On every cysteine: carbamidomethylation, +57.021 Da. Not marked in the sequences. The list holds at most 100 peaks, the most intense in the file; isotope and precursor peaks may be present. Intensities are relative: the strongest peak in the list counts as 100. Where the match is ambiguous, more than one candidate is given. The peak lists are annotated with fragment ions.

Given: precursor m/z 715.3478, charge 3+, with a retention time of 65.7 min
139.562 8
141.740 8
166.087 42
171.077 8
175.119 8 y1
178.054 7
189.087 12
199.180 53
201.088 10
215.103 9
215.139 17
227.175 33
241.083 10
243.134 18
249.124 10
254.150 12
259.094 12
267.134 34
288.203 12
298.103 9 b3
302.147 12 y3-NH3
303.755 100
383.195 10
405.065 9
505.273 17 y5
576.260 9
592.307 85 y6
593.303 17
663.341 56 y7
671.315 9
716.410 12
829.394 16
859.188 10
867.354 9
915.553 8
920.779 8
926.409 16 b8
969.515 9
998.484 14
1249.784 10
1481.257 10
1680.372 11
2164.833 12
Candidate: (-17.03)-QADLEKEELAEELASSVSGR - probable, 90%
Modified residues: cyclisation to pyroglutamate on the N-terminus; Elemental formula: C89H146N24O37; Monoisotopic mass: 2143.0281 Da; Mass error: -3.0 ppm; Backbone bonds with an ion: 6 of 19; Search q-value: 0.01; Taxon: Equus caballus; Order taken from the database: Q1-D3, L4-E8, L9-L13, S16-G19

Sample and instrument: The biological source of the sample is Equus caballus. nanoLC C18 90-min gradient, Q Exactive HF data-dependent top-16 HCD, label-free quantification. Sample details: material: dental pulp of cheek tooth; extract: guanidine hydrochloride extract. The protein sample was treated with trypsin for digestion. MS used: Q Exactive HF.